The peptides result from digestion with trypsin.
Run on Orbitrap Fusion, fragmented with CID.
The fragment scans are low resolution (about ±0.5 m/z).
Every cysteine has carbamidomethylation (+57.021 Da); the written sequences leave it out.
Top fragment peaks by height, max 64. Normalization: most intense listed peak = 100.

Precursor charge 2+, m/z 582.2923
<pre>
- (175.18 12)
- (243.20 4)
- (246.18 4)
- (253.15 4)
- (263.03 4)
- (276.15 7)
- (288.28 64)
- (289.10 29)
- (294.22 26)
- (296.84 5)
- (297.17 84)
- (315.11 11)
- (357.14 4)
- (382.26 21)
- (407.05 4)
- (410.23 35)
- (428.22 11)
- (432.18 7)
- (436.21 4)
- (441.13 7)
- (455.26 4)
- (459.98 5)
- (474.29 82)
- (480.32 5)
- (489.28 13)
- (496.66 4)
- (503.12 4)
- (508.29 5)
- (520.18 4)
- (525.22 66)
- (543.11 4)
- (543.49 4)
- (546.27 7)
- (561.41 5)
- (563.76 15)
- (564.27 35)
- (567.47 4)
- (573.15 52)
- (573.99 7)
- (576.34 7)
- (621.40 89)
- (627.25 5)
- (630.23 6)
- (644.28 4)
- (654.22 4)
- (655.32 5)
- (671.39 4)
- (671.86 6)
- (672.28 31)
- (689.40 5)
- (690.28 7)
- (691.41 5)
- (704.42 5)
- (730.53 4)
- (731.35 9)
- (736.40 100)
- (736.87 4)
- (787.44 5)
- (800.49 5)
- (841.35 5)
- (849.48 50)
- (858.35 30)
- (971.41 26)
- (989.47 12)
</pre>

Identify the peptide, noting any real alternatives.
EGQLDFWLR
Reliability: almost certain

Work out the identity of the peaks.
{"y(1)": 175.18, "y(2)": 288.28, "b(3)-H2O": 297.17, "b(3)": 315.11, "b(4)-H2O": 410.23, "b(4)": 428.22, "y(3)": 474.29, "y(7)²⁺": 489.28, "b(5)-H2O": 525.22, "prec-H2O²⁺": 573.15, "y(4)": 621.40, "b(6)-H2O": 672.28, "b(6)": 690.28, "y(5)": 736.40, "y(6)": 849.48, "b(7)-H2O": 858.35, "b(8)-H2O": 971.41, "b(8)": 989.47}